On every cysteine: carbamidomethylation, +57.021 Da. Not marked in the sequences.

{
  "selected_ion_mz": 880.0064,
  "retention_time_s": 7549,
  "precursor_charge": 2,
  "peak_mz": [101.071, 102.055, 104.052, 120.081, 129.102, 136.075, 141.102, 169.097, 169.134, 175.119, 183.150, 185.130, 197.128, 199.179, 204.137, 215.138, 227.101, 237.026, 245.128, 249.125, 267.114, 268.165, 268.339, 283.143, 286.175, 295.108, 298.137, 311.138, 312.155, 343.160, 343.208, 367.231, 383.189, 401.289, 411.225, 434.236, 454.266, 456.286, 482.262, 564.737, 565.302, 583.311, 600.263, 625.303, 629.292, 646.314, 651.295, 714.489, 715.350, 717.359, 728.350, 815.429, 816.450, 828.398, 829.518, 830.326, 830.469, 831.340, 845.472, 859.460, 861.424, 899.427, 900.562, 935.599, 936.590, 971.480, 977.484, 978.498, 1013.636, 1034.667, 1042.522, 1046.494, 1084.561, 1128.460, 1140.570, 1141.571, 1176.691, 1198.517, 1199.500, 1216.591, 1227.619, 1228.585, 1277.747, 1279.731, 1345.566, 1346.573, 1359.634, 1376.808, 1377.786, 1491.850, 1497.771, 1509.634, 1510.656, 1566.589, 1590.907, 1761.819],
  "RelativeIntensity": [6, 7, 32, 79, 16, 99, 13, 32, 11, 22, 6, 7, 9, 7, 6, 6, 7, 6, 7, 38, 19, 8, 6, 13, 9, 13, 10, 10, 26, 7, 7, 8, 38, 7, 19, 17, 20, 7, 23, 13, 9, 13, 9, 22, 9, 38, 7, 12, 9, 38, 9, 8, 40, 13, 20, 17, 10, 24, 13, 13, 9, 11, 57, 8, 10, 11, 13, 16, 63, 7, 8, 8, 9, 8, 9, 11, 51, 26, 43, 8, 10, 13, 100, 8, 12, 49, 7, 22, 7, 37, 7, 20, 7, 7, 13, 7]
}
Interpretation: APVDVTYLADTVILLR
Posterior probability: 99%
Not ruled out: n/a
Monoisotopic mass: 1757.9927 Da | Precursor mass error: +3.1 ppm | Share of listed intensity explained: 42% | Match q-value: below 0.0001 | Stretches of unproven order: A1-P2, T11-I13
What each peak is:
ion	m/z
immonium Y	136.075
a2	141.102
b2	169.097
y1	175.119
b3	268.165
int. PVD	312.155
b4	383.189
y3	401.289
int. PVDV	411.225
a5	454.266
b5	482.262
b6-H2O	565.302
b6	583.311
y6	714.489
b7-H2O	728.350
y7	829.518
b8	859.460
y8	900.562
y9	1013.636
y10	1176.691
b12-H2O	1227.619
y11	1277.747
y12	1376.808
y13	1491.850
y14	1590.907
Another precursor seems to contribute: KVEVPVLGIVENMSYFIAPDTGTR (3+), giving y4 434.236, y6 646.314, b9 935.599, b10 1034.667, y10 1140.570

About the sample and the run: Proteins were proteolysed with trypsin. The instrument was Orbitrap Exploris 480, and the fragmentation method was HCD.